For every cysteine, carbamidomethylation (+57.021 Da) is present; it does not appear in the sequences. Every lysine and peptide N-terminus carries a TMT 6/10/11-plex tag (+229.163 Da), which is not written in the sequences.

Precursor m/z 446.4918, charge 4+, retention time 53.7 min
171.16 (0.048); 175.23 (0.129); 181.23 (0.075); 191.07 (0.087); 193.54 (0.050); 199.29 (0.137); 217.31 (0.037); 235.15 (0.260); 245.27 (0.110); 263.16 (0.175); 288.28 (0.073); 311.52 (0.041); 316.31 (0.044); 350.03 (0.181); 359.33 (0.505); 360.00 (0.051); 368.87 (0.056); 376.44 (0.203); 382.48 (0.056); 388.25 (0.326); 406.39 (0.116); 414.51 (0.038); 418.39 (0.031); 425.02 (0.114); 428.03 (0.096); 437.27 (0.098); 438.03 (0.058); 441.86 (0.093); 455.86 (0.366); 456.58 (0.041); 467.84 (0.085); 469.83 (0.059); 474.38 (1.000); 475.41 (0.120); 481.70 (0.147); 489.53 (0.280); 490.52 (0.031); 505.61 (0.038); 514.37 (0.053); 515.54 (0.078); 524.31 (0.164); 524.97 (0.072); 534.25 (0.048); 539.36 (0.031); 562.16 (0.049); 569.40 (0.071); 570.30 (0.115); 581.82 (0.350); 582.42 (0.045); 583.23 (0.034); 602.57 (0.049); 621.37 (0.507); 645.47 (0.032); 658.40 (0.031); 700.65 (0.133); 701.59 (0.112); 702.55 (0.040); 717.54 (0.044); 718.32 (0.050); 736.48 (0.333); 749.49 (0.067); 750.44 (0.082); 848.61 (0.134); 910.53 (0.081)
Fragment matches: 175.23 = y1 | 288.28 = y2 | 359.33 = y3 | 474.38 = y4 | 621.37 = y5 | 736.48 = y6 | 368.87 = y6++ | 437.27 = y7++ | 406.39 = b4++ | 910.53 = b5 | 455.86 = b5++ | 524.31 = b6++ | 350.03 = b6+++ | 581.82 = b7++ | 388.25 = b7+++ | 475.41 = y4 iso1
Proposed peptides:
* RVYYVHDFDALR (confidence 99%)
Modified residues: only the fixed ones; Formula: C80[13C]4H124N21[15N]O21; Monoisotopic mass: 1781.9416 Da; Backbone bonds with an ion: 8 of 11; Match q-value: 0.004; Protein match: VWFA domain-containing protein (Col6a6, B9EK79); Location: 588-599; Order taken from the database: R1-Y4

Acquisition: Source organism: Mus musculus. Digest: trypsin. Fragmentation: CID; instrument: Orbitrap Fusion. Fragment m/z values are accurate only to about 0.5.